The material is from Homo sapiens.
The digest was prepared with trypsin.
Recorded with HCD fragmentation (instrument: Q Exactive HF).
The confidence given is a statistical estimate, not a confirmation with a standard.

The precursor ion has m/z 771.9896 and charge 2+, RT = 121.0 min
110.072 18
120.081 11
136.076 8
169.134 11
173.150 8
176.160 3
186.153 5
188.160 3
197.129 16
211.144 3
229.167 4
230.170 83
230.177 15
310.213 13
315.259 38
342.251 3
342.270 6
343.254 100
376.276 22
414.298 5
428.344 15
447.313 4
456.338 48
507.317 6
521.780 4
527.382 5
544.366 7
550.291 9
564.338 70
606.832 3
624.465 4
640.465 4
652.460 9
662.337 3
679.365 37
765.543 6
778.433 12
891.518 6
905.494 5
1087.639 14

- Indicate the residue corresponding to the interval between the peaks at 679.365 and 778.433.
  The spacing of 99.068 matches valine (V), whose residue mass is 99.068.

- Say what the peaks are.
  int(PV-CO): 169.134
int(PV): 197.129
int(IP): 211.144
whole tag: 230.170
int(IPV): 310.213
a1: 315.259
b1: 343.254
y1: 376.276
a2: 428.344
b2: 456.338
y2: 507.317
y3: 564.338
a4: 624.465
b4: 652.460
y4-NH3: 662.337
y4: 679.365
b5: 765.543
y5: 778.433
y6: 891.518
y8: 1087.639

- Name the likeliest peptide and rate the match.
  (+229.16)-LIPVLVN(+0.98)GMK(+229.16), 0.99

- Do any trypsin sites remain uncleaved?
  No missed sites.